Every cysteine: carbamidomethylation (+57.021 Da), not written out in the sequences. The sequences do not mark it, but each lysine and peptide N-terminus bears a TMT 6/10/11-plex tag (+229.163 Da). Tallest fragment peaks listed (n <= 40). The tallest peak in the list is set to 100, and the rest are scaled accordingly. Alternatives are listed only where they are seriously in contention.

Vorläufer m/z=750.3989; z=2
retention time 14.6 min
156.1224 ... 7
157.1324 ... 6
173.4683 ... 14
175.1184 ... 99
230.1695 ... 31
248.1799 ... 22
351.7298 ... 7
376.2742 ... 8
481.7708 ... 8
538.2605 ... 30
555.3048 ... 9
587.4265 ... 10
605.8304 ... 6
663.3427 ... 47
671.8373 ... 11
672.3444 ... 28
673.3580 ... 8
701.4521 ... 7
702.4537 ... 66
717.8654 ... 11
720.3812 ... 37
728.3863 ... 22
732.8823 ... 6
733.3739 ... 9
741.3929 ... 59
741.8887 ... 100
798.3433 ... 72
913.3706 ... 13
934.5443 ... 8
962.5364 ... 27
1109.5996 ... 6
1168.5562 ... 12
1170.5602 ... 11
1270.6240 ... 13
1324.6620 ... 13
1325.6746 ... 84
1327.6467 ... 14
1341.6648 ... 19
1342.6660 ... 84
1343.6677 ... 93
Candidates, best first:
1. KDMEFTDR	99%
PTMs: only the fixed ones
Calculated mass: 1498.7856 Da
Error: -1.5 ppm
Cleavages seen: 6 of 7
Protein match: coproporphyrinogen oxidase (CTHT_0005000, G0RY10)
Peak labels: {"y1": 175.1184, "cleaved tag": 230.1695, "b4 2+": 481.7708, "y4": 538.2605, "b5 2+": 555.3048, "b1": 587.4265, "b6 2+": 605.8304, "b7 2+": 663.3427, "b2": 702.4537, "parent-H2O 2+": 741.3929, "parent-NH3 2+": 741.8887, "y6": 798.3433, "y7": 913.3706, "a4": 934.5443, "b4": 962.5364, "b5": 1109.5996, "b7": 1325.6746}

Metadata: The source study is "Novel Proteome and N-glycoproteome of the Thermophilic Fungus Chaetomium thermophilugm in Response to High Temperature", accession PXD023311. Sample source (organism): Thermochaetoides thermophila. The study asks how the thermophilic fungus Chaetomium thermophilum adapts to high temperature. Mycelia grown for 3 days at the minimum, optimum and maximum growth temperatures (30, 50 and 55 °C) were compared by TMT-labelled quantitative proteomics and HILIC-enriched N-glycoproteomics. Experimental condition: strain: CGMCC 3.17990; material: mycelium; medium: CCM medium; time: 3 days growth; temperature: 30, 50 and 55 °C mixed in one TMT set; fraction: 12. Cleaved with trypsin. Setup: Q Exactive Plus, HCD.